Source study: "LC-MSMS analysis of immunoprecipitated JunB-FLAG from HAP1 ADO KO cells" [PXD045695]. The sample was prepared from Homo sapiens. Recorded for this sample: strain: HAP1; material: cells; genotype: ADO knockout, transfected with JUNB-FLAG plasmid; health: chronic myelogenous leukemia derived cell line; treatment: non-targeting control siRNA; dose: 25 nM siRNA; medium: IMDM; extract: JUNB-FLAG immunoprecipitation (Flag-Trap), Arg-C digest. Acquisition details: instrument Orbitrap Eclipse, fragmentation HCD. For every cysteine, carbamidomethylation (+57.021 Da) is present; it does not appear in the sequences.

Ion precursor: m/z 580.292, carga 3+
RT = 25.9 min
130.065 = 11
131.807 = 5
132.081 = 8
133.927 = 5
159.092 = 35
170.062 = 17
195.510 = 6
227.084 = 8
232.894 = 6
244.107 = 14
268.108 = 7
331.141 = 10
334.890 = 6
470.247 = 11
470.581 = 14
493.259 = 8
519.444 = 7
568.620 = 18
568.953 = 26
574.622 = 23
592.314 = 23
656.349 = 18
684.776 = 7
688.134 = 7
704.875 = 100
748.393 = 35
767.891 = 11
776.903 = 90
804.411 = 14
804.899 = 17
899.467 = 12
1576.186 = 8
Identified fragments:
y8+	899.467
y10++	592.314
y11++	656.349
y12++	704.875
y13++	748.393
y14++	776.903
b2+	244.107
b3+	331.141
y14-H2O++	767.891
precursor-NH3+++	574.622
imm. W	159.092
Candidate: WGSPQQRPPISENSR
Confidence: 90%
PTMs: none
Monoisotopic mass: 1737.8547 Da
Matched intensity: 63%
Cleavages seen: 6 of 14
Source protein: GRB2-associated-binding protein 2 (GAB2, Q9UQC2)
Location: 366-380
Observed mass: 1737.854 Da
Residues whose order the peaks leave open: Q6-R7, P8-R15